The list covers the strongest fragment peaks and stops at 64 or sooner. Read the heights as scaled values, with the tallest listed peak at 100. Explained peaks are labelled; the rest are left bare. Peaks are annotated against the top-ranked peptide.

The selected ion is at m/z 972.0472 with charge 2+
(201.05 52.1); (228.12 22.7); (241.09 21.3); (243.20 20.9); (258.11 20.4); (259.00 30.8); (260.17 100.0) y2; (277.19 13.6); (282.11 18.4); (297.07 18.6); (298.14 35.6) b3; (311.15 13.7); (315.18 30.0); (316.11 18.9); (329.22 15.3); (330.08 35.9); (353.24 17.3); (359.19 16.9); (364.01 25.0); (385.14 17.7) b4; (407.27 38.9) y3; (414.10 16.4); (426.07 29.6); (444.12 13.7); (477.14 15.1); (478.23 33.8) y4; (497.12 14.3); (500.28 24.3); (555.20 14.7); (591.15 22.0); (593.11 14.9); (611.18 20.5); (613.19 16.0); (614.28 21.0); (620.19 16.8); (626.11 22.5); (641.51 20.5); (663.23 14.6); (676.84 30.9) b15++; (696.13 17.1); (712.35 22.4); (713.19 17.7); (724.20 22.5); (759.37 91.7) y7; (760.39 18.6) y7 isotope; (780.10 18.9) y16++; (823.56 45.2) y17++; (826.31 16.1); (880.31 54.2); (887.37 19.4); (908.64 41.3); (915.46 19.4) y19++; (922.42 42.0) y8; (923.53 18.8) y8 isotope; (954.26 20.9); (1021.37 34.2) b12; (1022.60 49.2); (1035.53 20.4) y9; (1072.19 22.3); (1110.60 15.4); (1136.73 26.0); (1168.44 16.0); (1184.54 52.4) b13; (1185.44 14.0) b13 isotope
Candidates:
  IAISGGGTGGHIYPALAFIK, near certain, 99%
Mods: none
Explained intensity: 38%
Cleavages seen: 10 of 19
Species: Bacillus subtilis
Measured neutral mass: 1942.080 Da

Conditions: Sample from Bacillus subtilis subsp. subtilis NCIB 3610 = ATCC 6051 = DSM 10. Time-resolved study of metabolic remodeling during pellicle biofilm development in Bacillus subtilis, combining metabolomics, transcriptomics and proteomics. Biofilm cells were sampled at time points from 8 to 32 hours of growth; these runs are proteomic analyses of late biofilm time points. Sample conditions: strain: NCIB 3610; material: pellicle biofilm cells; time: 28 h. Protein digestion was performed with trypsin. Fragmentation: HCD. Fragments were measured at unit resolution, so match them within 0.5 m/z.